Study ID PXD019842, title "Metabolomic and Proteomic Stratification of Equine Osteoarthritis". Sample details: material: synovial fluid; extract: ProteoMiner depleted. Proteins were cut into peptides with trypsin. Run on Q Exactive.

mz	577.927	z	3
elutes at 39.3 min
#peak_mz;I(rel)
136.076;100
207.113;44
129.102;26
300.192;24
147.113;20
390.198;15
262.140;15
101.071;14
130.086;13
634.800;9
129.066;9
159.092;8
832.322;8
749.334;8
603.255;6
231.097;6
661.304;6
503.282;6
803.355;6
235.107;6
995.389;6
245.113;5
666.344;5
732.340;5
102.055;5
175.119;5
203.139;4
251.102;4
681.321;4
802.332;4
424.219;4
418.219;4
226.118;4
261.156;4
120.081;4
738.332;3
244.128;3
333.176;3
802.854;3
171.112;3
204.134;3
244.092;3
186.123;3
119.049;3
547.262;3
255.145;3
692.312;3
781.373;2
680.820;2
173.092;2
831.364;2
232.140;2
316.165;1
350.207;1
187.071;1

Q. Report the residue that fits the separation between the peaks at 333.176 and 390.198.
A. Measured gap 57.022 versus residue mass 57.021: a match to glycine (G).

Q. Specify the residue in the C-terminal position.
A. K = lysine.

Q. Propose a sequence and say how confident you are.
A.
1. AYNDMREAN[Deamidated]YIGADK (98%)

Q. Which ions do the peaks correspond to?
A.
y1	147.113
y2	262.140
y3	333.176
y4	390.198
y5	503.282
y6	666.344
y7	781.373
y11++	634.800
y12++	692.312
y13++	749.334
b2	235.107
y1-H2O	129.102
y1-NH3	130.086
y2-H2O	244.128
y2-NH3	245.113
a2	207.113
int GA-CO	101.071
int GA	129.066
int IG	171.112
int AN[Deamidated]	187.071
int GAD	244.092
imm(E)	102.055
imm(Y)	136.076

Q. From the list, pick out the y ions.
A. y1, y2, y3, y4, y5, y6, y7, y11, y12 and y13.